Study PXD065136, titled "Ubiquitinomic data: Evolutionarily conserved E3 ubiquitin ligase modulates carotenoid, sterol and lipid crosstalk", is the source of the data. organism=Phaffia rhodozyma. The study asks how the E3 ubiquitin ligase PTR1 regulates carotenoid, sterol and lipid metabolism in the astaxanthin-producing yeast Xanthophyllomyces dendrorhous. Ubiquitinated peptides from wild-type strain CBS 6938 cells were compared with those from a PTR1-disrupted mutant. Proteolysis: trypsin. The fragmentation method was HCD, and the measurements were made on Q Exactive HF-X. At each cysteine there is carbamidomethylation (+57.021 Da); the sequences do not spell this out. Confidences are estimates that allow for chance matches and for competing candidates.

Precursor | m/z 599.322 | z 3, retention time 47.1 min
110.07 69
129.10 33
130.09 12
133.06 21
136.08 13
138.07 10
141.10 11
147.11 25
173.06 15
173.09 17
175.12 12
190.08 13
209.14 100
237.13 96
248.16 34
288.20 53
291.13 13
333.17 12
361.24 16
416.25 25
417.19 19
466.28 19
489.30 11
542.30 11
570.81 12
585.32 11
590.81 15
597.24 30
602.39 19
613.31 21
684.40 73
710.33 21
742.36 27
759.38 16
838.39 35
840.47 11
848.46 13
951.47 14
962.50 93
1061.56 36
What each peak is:
y1 175.12
y2 288.20
y6 684.40
b3 417.19
b5 613.31
b6 742.36
a5 585.32
Proposed peptides:
* RMEPVEK[GG]QPALDIR (90%)
PTMs: a diglycine remnant of ubiquitin on K7; Molecular formula: C76H130N24O24S; Intensity explained: 19%; Backbone bonds with an ion: 6 of 13; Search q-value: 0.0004; From protein: GNAT domain (A0A0F7SEU1); Taxon: Phaffia rhodozyma; Observed mass: 1794.944 Da
Further peaks fit a co-eluting peptide: HVNMDIQLTK (2+), giving y1 147.11, b2 237.13, y2 248.16, y3 361.24, y4 489.30, b5 597.24, y5 602.39, b6 710.33, b7 838.39, y7 848.46, b8 951.47, y8 962.50, y9 1061.56